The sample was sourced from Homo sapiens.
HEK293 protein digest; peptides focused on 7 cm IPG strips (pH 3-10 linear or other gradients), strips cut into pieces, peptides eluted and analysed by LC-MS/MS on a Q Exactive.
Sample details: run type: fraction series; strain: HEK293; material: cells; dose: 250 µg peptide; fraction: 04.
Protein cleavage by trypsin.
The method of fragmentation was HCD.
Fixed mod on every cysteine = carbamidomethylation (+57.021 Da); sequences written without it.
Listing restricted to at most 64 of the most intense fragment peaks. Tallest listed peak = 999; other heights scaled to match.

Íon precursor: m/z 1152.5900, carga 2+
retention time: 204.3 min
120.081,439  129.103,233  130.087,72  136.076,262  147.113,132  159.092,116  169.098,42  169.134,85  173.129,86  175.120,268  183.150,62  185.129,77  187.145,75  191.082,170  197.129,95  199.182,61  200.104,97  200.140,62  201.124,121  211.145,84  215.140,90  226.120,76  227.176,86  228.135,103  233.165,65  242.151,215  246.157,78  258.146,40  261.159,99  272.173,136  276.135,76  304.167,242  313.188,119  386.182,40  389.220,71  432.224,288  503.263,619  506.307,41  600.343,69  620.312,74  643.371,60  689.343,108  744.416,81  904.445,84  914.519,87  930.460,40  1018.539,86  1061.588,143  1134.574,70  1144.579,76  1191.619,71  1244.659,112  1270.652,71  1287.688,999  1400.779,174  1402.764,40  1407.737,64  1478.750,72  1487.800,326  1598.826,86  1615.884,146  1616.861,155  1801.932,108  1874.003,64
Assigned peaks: 175.120 = y1; 246.157 = y2; 506.307 = y4; 643.371 = y5; 744.416 = y6; 914.519 = y8; 1061.588 = y9; 1287.688 = y11; 1400.779 = y12; 1487.800 = y13; 1615.884 = y14; 1801.932 = y15; 191.082 = b1; 304.167 = b2; 432.224 = b3; 503.263 = b4; 689.343 = b5; 904.445 = b7; 1270.652 = y11-17; 1598.826 = y14-17; 173.129 = internal-SL-28; 183.150 = internal-LP-28; 185.129 = internal-IA; 187.145 = internal-IT-28; 197.129 = internal-IT-18; 200.104 = internal-QA; 201.124 = internal-SL; 211.145 = internal-LP; 215.140 = internal-IT; 233.165 = internal-FI-28; 242.151 = internal-IQ; 261.159 = internal-FI; 313.188 = internal-IQA; 386.182 = internal-QAW; 120.081 = imm F; 159.092 = imm W
Candidate peptides: {"(carb)-FIQAWQSLPEFGITHFIAR": "good"}
Modified residues: carbamylation on the N-terminus; Molecular formula: C110H158N28O27; Error: -8.5 ppm; Bond coverage: 15 of 18; Protein match: Fermitin family homolog 2 (FERMT2, Q96AC1); Protein positions: 558-576; Organism: Homo sapiens; Order taken from the database: P9-E10, G12-I13, F16-I17